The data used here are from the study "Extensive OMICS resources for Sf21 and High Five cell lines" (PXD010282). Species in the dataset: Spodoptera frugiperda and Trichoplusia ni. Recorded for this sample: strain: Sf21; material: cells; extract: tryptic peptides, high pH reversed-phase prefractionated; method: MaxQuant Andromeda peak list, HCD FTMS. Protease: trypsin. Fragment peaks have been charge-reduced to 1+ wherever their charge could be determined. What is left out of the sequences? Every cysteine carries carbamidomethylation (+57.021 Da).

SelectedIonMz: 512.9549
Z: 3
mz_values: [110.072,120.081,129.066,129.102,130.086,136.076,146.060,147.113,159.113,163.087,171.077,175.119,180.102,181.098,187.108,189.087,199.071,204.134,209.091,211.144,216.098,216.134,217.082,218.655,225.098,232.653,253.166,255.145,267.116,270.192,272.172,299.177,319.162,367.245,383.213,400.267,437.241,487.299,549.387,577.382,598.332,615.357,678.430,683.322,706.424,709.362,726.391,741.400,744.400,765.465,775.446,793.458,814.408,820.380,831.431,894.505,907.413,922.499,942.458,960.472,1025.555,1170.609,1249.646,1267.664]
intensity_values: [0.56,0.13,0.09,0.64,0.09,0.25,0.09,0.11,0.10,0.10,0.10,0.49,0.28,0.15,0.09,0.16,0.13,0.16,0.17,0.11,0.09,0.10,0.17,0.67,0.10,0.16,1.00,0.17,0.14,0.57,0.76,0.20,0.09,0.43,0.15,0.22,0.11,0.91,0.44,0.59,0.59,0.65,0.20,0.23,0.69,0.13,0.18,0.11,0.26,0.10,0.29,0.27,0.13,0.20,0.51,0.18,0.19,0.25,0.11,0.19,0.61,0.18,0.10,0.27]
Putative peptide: IRPPLESEQSKPR - high
PTMs: none
Chemical formula: C66H113N21O21
Calculated monoisotopic mass: 1535.8420 Da
Precursor error: +0.6 ppm
Intensity explained: 68%
Backbone bonds with an ion: 11 of 12
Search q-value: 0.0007
From protein: Protein claret segregational (LOC118267109, A0A2H1WLZ7)
Location: 299-311
Measured neutral mass: 1535.843 Da
Peak labels: 175.119 -> y1 +R, 272.172 -> y2 +P, 400.267 -> y3 +K, 487.299 -> y4 +S, 615.357 -> y5 +Q, 744.400 -> y6 +E, 831.431 -> y7 +S, 960.472 -> y8 +E, 1170.609 -> y10 +PL, 1267.664 -> y11 +P, 270.192 -> b2 +IR, 367.245 -> b3 +P, 232.653 -> b4^2+ +P, 577.382 -> b5 +L, 706.424 -> b6 +E, 793.458 -> b7 +S, 922.499 -> b8 +E, 255.145 -> y2-NH3, 598.332 -> y5-NH3, 299.177 -> y5-H2O^2+, 726.391 -> y6-H2O, 814.408 -> y7-NH3, 942.458 -> y8-H2O, 1249.646 -> y11-H2O, 253.166 -> b2-NH3, 775.446 -> b7-H2O, 549.387 -> a5, 678.430 -> a6, 765.465 -> a7, 894.505 -> a8, 189.087 -> int. ES-CO, 199.071 -> int. ES-H2O, 211.144 -> int. PL, 216.098 -> int. QS, 216.134 -> int. SK, 217.082 -> int. ES, 437.241 -> int. PPLE